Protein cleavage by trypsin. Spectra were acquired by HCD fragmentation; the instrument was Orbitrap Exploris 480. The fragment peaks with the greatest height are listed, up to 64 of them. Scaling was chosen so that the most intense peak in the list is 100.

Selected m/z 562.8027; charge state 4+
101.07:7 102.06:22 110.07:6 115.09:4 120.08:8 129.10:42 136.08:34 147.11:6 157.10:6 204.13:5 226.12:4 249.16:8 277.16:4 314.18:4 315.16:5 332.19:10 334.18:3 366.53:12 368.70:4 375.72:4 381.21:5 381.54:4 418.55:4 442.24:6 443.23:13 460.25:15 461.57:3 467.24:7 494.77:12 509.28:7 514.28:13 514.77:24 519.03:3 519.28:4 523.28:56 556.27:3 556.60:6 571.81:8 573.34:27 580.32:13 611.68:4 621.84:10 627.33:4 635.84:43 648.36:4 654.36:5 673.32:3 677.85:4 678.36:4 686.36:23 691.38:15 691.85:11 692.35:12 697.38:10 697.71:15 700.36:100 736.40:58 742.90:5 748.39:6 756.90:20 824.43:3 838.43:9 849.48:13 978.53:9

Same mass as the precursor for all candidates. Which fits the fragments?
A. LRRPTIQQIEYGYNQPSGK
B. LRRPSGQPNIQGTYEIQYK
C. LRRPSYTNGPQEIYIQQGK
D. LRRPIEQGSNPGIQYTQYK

Final answer: C, LRRPSYTNGPQEIYIQQGK. Count of matched b and y ions: 2 for A, 2 for B, 18 for C and 1 for D.

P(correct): 99%
Explained peaks:
- imm Q, 101.07
- imm E, 102.06
- y1-H2O, 129.10
- imm Y, 136.08
- y1, 147.11
- y2, 204.13
- int. PQ, 226.12
- int. IY-CO, 249.16
- int. IY, 277.16
- y3-H2O, 314.18
- y3-NH3, 315.16
- y3, 332.19
- y6 2+, 368.70
- b10 3+, 381.54
- y4-H2O, 442.24
- y4-NH3, 443.23
- y4, 460.25
- b12 3+, 467.24
- b8 2+, 494.77
- b9-H2O 2+, 514.28
- b9-NH3 2+, 514.77
- int. EIYI, 519.28
- b9 2+, 523.28
- b10 2+, 571.81
- y5, 573.34
- b11-NH3 2+, 627.33
- b11 2+, 635.84
- b12-NH3 2+, 691.85
- b12-NH3 2+ iso1, 692.35
- b12 2+, 700.36
- y6, 736.40
- b13-NH3 2+, 748.39
- b13 2+, 756.90
- b14 2+, 838.43
- y7, 849.48
- y8, 978.53